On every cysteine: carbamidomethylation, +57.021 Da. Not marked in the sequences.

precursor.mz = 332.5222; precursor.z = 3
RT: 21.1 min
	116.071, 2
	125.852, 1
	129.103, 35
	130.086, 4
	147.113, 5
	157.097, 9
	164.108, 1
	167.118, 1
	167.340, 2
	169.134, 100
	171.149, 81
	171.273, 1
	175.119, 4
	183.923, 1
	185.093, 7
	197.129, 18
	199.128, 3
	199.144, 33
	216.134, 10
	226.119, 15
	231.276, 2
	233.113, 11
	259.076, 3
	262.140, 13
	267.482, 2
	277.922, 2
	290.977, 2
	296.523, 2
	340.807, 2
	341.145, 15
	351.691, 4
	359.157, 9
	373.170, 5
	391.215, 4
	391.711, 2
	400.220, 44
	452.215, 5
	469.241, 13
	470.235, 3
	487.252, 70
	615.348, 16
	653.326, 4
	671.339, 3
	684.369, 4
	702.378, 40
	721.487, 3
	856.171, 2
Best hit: PVPSKPQDK (prob. 0.99)
Mods: none
Monoisotopic mass: 994.5447 Da
Mass error: +0.0 ppm
Explained intensity: 71%
Cleavages seen: 6 of 8
Protein: Coiled-coil domain-containing protein 97 (CCDC97, Q96F63)
Organism: Homo sapiens
Measured neutral mass: 994.545 Da
Fragment annotation: y1-H2O at 129.103; y1-NH3 at 130.086; y1 at 147.113; internal PS-CO at 157.097; a2 at 169.134; internal PS at 185.093; b2 at 197.129; internal SK at 216.134; internal PQ at 226.119; y2 at 262.140; internal PQD at 341.145; y6(2+) at 351.691; y3-NH3 at 373.170; y7-H2O(2+) at 391.215; y7(2+) at 400.220; y4-H2O at 469.241; y4 at 487.252; y5 at 615.348; internal PSKPQD at 653.326; y6-H2O at 684.369; y6 at 702.378

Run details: The specimen is from Homo sapiens. Fragmentation technique: HCD.